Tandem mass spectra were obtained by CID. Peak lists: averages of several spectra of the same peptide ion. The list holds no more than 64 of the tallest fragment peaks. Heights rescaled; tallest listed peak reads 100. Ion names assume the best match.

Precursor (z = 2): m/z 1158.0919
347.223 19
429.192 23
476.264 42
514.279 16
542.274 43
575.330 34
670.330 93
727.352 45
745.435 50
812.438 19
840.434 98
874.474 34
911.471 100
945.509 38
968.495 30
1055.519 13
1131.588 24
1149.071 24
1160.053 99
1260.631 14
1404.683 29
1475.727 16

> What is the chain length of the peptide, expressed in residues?
Peptide length = 22 residues.

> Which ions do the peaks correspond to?
347.22: y3 +TVK | 476.26: y4 +E | 575.33: y5 +V | 745.44: y7 +GL | 874.47: y8 +E | 945.51: y9 +A | 1131.59: y10 +W | 1260.63: y11 +E | 1404.68: y13 +GS | 1475.73: y14 +A | 429.19: b4 | 542.27: b5 +L | 670.33: b6 +Q | 727.35: b7 +G | 840.43: b8 +L | 911.47: b9 +A | 968.50: b10 +G | 1055.52: b11 +S | 514.28: a5 | 812.44: a8 | 1149.07: precursor-H2O^2

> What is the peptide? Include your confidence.
VAEELQGLAGSEWAEGLVETVK, 99%